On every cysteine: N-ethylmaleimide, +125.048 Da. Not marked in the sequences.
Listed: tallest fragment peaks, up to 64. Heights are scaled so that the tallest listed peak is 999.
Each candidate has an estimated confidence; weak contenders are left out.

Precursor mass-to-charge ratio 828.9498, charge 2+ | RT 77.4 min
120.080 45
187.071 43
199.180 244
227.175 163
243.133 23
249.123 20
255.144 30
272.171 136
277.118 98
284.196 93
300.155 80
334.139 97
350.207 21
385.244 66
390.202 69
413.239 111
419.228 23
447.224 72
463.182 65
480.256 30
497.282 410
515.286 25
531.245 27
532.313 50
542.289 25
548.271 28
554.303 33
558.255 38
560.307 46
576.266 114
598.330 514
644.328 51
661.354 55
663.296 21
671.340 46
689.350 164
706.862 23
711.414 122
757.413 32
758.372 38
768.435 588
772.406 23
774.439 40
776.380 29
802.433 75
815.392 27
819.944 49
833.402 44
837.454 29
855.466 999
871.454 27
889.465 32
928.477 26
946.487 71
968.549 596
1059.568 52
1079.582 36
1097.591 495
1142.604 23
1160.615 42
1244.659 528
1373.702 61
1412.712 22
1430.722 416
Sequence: LLGEFELSGITPQPR (0.99)
Mods: none | Monoisotopic mass: 1655.8883 Da | Measured neutral mass: 1655.885 Da
Labelled peaks:
120.080 45 imm F
187.071 43 int. GE
199.180 244 a2
227.175 163 b2
243.133 23 int. EL
249.123 20 int. EF-28
255.144 30 y2-17
272.171 136 y2
277.118 98 int. EF
284.196 93 b3
300.155 80 int. LGE
334.139 97 int. GEF
350.207 21 ?
385.244 66 a4
390.202 69 int. FEL
413.239 111 b4
419.228 23 y8-18(2+)
447.224 72 int. LGEF
463.182 65 int. GEFE
480.256 30 y4-17
497.282 410 y4
515.286 25 ?
531.245 27 ?
532.313 50 a5
542.289 25 ?
548.271 28 ?
554.303 33 ?
558.255 38 ?
560.307 46 b5
576.266 114 ?
598.330 514 y5
644.328 51 ?
661.354 55 a6
663.296 21 ?
671.340 46 b6-18
689.350 164 b6
706.862 23 y13-18(2+)
711.414 122 y6
757.413 32 ?
758.372 38 ?
768.435 588 y7
772.406 23 y14(2+)
774.439 40 a7
776.380 29 ?
802.433 75 b7
815.392 27 ?
819.944 49 precursor-18(2+)
833.402 44 ?
837.454 29 y8-18
855.466 999 y8
871.454 27 b8-18
889.465 32 b8
928.477 26 b9-18
946.487 71 b9
968.549 596 y9
1059.568 52 b10
1079.582 36 y10-18
1097.591 495 y10
1142.604 23 b11-18
1160.615 42 b11
1244.659 528 y11
1373.702 61 y12
1412.712 22 y13-18
1430.722 416 y13

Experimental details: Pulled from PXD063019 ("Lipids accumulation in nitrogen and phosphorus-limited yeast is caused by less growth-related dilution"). Species in the dataset: Yarrowia lipolytica and Rhodotorula toruloides. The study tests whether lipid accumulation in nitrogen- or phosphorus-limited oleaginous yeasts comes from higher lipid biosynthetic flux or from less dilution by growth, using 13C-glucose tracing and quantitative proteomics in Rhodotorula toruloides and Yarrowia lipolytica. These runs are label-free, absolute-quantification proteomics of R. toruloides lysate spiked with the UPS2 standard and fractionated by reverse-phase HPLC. Recorded for this sample: strain: IFO0880; material: cells; method: label-free data-dependent acquisition, Orbitrap Fusion Lumos. Digestion was done with trypsin. Precursor fragmentation: HCD.